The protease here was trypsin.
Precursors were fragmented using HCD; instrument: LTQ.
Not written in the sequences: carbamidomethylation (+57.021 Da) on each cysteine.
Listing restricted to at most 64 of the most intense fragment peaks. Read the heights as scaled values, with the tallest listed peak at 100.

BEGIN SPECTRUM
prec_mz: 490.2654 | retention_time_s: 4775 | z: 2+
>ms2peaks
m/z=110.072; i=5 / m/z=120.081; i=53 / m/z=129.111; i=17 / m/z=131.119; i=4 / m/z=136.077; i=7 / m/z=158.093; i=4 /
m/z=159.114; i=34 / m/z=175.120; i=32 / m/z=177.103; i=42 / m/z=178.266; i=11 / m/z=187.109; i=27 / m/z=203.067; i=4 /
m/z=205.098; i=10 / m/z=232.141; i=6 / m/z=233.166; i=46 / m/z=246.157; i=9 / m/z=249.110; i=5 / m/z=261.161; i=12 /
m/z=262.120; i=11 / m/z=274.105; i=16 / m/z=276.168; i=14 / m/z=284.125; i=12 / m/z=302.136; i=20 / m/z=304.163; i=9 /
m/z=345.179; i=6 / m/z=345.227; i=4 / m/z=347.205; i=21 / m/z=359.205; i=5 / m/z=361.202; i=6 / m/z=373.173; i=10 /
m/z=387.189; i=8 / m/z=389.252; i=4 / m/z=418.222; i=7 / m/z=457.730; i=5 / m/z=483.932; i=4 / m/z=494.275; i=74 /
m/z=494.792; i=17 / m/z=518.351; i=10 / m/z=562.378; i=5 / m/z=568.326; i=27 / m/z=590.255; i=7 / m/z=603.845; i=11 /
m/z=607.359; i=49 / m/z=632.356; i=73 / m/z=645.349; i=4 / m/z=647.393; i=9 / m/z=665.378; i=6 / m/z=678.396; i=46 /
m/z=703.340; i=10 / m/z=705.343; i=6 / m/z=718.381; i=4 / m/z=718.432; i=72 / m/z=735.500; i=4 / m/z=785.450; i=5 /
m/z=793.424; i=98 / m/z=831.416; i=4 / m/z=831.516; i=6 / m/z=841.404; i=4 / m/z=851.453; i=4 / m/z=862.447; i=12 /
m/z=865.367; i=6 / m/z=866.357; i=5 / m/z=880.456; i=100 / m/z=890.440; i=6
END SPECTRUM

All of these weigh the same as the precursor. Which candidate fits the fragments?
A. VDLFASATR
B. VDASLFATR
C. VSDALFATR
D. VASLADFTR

Chosen: C (VSDALFATR).

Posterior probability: 0.99
Peak identities: 120.081 (F immonium), 158.093 (y1-NH3+), 159.114 (a2+), 175.120 (y1+), 187.109 (b2+), 203.067 (internal-SD), 233.166 (internal-LF-CO), 261.161 (internal-LF), 274.105 (internal-SDA), 276.168 (y2+), 284.125 (b3-H2O+), 302.136 (b3+), 345.179 (a4+), 347.205 (y3+), 373.173 (b4+), 387.189 (internal-SDAL), 494.275 (y4+), 607.359 (y5+), 678.396 (y6+), 793.424 (y7+), 862.447 (y8-H2O+), 880.456 (y8+)